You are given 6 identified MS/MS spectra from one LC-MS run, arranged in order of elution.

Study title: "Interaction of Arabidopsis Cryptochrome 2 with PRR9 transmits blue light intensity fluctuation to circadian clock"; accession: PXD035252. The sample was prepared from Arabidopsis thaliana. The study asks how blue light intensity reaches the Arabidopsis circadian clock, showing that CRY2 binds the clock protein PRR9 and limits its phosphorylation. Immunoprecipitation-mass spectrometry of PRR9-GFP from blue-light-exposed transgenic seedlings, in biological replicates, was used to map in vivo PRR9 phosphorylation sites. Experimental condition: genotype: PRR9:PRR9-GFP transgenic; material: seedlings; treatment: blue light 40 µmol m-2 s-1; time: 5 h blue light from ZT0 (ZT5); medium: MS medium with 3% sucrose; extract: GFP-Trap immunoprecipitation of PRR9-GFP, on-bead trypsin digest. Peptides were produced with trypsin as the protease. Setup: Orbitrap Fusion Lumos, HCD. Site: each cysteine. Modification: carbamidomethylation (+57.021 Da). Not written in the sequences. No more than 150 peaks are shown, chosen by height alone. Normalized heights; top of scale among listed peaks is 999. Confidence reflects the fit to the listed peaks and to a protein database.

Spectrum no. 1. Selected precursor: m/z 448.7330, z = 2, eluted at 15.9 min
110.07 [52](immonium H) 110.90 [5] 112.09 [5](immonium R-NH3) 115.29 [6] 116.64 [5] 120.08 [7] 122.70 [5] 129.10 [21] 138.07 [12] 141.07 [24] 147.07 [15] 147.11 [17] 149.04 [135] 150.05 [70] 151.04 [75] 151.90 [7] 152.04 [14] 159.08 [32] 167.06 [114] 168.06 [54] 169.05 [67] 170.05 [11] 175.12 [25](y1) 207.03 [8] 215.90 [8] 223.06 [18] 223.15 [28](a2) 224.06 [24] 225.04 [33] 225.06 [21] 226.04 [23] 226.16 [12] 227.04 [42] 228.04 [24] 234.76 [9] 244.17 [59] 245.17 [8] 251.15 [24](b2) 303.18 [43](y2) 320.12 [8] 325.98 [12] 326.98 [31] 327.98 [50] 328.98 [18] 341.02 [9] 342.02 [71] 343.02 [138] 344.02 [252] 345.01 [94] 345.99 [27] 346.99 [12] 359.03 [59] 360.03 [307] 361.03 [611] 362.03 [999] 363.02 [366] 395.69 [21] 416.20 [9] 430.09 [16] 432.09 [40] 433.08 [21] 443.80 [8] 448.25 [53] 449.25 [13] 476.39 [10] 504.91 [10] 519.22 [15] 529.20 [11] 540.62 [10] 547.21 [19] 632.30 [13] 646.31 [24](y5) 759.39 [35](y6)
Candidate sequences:
  HLEVDQR: strong, 90%
PTMs: none

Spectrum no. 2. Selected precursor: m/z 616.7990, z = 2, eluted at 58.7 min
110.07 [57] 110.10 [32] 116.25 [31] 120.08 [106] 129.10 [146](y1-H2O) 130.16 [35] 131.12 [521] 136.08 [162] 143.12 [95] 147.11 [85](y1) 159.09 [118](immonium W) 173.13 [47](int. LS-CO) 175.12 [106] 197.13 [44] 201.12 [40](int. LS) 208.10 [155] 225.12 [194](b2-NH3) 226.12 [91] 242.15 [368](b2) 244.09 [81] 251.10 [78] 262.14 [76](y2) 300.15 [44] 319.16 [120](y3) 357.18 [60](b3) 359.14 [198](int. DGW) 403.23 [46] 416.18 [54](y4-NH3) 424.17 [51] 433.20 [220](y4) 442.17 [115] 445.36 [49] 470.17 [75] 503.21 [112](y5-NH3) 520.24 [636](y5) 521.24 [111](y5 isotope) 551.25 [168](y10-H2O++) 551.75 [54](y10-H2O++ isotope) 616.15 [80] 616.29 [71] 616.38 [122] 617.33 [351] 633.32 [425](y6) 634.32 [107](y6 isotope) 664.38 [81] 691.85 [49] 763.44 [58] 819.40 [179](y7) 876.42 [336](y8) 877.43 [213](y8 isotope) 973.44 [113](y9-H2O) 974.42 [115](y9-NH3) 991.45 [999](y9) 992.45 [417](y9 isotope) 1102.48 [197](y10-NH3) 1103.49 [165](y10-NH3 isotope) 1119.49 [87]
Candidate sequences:
  LQDGWLSNGDK: very strong, 99%
PTMs: none

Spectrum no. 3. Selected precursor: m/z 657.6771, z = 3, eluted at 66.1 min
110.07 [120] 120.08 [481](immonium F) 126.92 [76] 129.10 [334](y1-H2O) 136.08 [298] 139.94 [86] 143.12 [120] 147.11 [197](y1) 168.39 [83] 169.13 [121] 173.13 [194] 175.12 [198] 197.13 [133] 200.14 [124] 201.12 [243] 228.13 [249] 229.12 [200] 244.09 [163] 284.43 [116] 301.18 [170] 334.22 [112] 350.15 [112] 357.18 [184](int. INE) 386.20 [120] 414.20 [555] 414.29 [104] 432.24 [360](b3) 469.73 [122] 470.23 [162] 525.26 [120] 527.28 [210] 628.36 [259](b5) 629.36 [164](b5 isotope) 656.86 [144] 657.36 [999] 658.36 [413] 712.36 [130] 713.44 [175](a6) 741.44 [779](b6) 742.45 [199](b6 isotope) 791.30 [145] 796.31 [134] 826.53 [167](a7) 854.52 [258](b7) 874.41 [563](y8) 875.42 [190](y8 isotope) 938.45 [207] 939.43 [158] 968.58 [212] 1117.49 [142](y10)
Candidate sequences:
  RFQPVLINEPSEEDAVK: strong, 90%
PTMs: none

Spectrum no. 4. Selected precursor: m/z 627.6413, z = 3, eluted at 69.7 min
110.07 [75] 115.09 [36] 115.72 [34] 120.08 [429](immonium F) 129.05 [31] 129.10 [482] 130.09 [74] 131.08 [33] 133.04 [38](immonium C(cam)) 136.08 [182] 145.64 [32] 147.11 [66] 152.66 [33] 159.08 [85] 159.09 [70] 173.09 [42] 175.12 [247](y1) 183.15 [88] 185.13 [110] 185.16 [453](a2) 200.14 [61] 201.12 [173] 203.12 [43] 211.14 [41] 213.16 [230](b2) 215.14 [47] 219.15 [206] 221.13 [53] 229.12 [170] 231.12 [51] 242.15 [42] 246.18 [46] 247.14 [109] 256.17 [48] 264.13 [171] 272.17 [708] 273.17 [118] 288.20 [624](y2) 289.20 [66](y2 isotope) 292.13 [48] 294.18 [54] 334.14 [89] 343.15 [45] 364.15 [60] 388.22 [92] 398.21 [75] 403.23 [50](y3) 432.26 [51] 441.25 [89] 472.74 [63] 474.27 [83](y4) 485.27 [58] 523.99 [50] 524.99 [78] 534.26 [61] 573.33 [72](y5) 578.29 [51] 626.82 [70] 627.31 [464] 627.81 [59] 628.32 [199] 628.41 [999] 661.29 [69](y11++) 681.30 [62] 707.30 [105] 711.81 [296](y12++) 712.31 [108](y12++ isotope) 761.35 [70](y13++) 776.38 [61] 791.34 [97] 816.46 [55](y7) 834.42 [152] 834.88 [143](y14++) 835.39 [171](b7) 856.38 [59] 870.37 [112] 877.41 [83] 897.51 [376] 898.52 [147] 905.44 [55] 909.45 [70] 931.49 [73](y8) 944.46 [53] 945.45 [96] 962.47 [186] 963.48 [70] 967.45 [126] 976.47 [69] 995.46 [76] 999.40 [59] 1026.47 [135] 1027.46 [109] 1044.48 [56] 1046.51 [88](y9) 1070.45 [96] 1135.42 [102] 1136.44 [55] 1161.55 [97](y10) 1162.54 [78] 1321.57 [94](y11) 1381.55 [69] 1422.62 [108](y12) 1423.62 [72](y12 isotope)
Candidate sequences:
  IVFVTCDDDDKVADIR: very strong, 99%
PTMs: only the fixed ones

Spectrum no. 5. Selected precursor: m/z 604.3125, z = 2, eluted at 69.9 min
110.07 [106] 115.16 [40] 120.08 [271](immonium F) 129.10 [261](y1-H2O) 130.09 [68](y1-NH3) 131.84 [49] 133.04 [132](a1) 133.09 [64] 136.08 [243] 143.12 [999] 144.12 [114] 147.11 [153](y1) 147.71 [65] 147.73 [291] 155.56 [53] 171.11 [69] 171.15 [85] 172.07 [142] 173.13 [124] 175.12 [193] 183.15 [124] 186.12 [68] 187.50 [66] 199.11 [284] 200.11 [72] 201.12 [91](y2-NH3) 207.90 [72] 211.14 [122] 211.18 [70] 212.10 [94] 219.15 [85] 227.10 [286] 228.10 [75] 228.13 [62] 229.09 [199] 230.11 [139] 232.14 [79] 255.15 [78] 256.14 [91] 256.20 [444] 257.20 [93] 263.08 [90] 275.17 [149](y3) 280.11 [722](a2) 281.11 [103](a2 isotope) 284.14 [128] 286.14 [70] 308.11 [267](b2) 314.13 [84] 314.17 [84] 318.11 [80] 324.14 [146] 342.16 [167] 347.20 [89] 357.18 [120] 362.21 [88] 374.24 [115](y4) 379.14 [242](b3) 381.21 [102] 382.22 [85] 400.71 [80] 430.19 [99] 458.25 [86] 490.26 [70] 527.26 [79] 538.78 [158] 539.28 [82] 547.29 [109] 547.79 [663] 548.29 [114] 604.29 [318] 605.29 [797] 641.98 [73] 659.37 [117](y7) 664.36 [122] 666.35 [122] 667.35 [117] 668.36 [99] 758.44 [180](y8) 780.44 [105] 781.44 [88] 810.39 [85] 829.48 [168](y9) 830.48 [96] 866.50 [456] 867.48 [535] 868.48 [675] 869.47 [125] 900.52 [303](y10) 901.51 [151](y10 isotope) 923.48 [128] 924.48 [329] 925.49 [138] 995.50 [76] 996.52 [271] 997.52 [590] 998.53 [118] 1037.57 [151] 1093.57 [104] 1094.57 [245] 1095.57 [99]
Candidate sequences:
  CFAAVDAVVGAK: very strong, 99%
PTMs: only the fixed ones

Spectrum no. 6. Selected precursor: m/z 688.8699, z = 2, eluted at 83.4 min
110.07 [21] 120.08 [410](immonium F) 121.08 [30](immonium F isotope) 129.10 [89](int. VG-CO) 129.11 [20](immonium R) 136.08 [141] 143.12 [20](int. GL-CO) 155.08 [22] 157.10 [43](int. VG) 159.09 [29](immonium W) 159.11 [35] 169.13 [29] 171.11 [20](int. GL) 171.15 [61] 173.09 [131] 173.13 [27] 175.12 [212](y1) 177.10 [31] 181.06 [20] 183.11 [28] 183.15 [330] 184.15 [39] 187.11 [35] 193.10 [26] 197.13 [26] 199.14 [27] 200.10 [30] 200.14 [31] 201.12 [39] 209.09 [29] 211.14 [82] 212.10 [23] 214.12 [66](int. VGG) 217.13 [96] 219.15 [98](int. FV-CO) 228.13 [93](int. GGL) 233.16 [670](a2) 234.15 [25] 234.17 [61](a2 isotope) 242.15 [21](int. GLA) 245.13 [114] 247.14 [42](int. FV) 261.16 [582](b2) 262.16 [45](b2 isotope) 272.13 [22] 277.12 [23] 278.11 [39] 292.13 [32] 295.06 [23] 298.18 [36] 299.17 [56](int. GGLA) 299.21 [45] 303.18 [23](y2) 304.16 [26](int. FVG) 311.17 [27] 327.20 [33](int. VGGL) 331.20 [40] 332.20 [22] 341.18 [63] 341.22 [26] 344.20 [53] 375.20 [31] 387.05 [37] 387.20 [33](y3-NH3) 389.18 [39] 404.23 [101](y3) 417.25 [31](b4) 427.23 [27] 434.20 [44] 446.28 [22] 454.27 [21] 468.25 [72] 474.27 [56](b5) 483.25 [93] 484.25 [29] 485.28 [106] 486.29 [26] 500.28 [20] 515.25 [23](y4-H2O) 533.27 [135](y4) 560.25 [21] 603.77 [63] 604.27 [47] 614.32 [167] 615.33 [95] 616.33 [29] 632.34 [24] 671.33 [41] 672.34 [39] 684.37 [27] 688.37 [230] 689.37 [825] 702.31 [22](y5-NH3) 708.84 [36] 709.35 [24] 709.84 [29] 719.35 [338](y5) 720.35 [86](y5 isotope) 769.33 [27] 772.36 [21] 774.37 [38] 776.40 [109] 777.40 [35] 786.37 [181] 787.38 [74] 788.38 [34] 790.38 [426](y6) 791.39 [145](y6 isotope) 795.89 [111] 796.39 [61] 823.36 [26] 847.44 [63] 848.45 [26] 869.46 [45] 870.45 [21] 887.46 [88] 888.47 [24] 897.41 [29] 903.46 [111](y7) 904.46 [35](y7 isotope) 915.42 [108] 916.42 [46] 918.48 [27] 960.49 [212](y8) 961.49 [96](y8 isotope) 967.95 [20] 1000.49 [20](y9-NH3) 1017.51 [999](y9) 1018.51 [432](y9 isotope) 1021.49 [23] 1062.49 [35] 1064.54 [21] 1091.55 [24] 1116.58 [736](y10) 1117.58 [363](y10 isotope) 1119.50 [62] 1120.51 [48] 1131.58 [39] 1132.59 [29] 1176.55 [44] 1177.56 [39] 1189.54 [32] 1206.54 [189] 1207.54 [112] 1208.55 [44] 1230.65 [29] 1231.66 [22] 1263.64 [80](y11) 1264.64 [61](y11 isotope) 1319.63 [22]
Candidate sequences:
  IFVGGLAWETQR: very strong, 99%
PTMs: none